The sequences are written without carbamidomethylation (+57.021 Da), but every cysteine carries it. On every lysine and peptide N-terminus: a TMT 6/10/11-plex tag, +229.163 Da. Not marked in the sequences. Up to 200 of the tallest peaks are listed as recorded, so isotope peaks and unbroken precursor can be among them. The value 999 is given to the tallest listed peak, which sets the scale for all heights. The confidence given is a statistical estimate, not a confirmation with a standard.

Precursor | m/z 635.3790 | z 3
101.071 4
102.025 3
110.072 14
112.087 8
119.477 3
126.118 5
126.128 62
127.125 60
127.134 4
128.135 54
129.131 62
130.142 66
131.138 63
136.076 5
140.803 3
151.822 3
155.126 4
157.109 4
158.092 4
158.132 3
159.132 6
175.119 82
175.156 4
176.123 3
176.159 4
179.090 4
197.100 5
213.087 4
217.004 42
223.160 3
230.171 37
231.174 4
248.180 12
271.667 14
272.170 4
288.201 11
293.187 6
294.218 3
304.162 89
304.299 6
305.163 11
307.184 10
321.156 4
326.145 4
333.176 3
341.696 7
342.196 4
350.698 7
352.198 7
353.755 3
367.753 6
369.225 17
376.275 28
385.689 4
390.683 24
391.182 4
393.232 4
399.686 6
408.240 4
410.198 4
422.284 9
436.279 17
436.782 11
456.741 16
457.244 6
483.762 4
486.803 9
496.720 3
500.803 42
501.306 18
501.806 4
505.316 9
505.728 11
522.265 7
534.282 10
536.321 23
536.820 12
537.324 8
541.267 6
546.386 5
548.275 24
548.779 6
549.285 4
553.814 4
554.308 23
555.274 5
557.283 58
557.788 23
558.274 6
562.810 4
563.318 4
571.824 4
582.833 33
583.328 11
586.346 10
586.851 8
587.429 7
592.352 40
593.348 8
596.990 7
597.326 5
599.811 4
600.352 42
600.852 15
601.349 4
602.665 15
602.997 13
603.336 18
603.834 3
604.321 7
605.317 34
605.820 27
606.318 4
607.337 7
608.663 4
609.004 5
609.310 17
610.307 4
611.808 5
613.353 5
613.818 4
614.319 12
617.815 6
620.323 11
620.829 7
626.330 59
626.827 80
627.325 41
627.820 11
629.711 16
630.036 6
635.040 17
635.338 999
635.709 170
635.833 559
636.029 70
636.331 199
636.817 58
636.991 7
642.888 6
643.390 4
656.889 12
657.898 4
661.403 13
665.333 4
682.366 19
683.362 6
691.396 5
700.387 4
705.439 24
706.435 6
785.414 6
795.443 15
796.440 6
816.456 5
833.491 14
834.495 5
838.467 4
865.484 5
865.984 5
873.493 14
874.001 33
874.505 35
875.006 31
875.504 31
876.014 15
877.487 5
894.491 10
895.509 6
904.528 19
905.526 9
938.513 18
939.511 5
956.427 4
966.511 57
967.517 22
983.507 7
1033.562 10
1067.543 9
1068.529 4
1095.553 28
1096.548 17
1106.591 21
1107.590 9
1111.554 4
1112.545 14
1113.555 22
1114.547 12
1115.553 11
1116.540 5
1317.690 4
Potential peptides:
- KFHEAQLSEK 99%
Chemical formula: C78[13C]12H145N18[15N]3O23
Calculated mass: 1903.1136 Da
Error: +0.8 ppm
Intensity explained: 18%
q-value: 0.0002
Species: Rattus norvegicus
Fragment annotation: 376.275 (y1), 505.316 (y2), 592.352 (y3), 705.439 (y4), 833.491 (y5), 904.528 (y6), 1033.562 (y7), 1317.690 (y9), 587.429 (b1), 294.218 (b1^2+), 367.753 (b2^2+), 436.279 (b3^2+), 500.803 (b4^2+), 536.321 (b5^2+), 600.352 (b6^2+), 656.889 (b7^2+), 816.456 (y5-NH3), 408.240 (y5-H2O^2+), 691.396 (b8-H2O^2+), 629.711 (prec-NH3^3+), 101.071 (imm(Q)), 110.072 (imm(H)), 230.171 (intact tag), 126.118 (reporter), 126.128 (reporter), 127.125 (reporter), 127.134 (reporter), 128.135 (reporter), 129.131 (reporter), 130.142 (reporter), 131.138 (reporter), 231.174 (intact tag iso1), 436.782 (b3^2+ iso1), 501.306 (b4^2+ iso1), 501.806 (b4^2+ iso2), 536.820 (b5^2+ iso1), 537.324 (b5^2+ iso2), 600.852 (b6^2+ iso1), 601.349 (b6^2+ iso2), 834.495 (y5 iso1), 905.526 (y6 iso1)

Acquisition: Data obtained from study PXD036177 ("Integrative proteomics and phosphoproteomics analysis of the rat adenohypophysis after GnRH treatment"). Source organism: Rattus norvegicus. The protease used was trypsin. Instrument: Q Exactive HF; fragmentation: HCD.